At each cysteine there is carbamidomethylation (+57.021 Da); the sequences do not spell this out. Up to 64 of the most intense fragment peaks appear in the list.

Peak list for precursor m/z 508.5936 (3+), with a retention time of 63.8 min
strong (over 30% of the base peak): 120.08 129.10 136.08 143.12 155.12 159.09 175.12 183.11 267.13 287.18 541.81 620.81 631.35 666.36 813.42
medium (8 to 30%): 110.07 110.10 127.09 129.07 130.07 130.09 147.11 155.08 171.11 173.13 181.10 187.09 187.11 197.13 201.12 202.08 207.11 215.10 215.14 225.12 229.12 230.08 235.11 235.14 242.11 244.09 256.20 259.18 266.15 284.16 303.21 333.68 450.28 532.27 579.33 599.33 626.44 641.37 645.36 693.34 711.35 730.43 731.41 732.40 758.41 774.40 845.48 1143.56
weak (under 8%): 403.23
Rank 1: [Delta:H(2)C(2)]-EKPGSWFSEFKR (prob. 75%)
Observed mass: 1522.759 Da
Ions assigned:
120.08: immonium F
666.36: y5
159.09: immonium W
620.81: y10²⁺
175.12: y1
813.42: y6
267.13: b2-NH3
284.16: b2
450.28: y3
242.11: internal PGS
579.33: y4
1143.56: y9
266.15: b2-H2O
333.68: y5²⁺
303.21: y2
693.34: b6-H2O
711.35: b6

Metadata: The sample was prepared from Homo sapiens. The sample: strain: LN308 glioblastoma cell line; material: conditioned medium (secretome); medium: serum-free DMEM; extract: ethanol-precipitated proteins, tryptic digest. Protein cleavage by trypsin. Spectra were recorded on Q Exactive using HCD fragmentation.